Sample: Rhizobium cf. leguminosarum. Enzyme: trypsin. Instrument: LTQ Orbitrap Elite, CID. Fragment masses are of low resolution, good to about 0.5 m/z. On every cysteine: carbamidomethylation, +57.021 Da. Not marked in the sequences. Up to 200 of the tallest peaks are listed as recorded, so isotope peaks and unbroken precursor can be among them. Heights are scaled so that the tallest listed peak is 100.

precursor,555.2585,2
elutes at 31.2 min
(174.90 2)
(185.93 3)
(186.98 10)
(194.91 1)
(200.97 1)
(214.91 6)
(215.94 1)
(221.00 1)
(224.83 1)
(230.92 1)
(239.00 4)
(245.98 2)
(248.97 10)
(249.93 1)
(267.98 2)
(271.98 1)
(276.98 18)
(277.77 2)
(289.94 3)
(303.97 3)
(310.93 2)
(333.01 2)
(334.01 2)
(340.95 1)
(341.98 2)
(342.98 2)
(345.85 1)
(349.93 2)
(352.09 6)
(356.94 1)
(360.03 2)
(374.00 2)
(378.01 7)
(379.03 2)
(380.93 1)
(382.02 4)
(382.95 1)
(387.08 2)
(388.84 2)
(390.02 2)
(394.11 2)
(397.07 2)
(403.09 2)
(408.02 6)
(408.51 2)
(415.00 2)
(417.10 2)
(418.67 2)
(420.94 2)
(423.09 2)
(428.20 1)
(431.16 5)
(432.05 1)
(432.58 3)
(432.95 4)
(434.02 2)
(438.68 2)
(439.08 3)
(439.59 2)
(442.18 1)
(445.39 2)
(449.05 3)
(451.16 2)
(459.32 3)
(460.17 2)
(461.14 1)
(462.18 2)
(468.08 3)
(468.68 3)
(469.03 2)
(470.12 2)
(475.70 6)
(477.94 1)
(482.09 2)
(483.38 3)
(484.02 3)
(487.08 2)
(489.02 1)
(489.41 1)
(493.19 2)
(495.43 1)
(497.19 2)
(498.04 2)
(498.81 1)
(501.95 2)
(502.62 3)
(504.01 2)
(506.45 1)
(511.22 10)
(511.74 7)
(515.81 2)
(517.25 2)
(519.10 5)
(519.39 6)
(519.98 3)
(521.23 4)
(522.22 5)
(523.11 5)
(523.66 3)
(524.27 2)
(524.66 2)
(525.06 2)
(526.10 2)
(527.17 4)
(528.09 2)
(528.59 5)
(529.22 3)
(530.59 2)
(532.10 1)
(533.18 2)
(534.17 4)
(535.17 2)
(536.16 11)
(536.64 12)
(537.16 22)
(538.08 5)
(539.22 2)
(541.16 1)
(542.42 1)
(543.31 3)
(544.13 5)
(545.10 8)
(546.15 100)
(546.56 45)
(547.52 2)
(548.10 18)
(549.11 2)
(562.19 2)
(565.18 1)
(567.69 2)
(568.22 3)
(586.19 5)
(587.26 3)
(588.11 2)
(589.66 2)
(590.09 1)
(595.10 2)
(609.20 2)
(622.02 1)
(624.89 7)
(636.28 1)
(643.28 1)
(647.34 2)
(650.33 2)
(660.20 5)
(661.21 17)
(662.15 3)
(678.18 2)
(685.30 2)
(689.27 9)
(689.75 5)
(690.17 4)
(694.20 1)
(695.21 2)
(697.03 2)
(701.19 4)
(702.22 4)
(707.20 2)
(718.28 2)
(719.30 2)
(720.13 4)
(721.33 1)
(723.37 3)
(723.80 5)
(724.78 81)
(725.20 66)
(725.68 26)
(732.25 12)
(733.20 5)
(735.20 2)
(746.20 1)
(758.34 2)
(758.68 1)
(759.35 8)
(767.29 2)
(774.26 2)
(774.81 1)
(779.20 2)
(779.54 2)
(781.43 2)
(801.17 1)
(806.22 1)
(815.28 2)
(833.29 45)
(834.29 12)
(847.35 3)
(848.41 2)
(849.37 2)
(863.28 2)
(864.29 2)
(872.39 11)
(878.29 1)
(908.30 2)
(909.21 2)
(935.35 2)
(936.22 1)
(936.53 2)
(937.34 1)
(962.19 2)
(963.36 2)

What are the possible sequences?
FETAIDEER
Est. probability: 0.99

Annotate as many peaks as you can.
303.97  y2
548.10  y4
661.21  y5
732.25  y6
833.29  y7
276.98  b2
378.01  b3
449.05  b4
935.35  b8
360.03  b3-H2O
431.16  b4-H2O
544.13  b5-H2O
248.97  a2
546.15  precursor-H2O^2+
379.03  b3 M+1
432.05  b4-H2O M+1
549.11  y4 M+1
662.15  y5 M+1
733.20  y6 M+1
834.29  y7 M+1
936.22  b8 M+1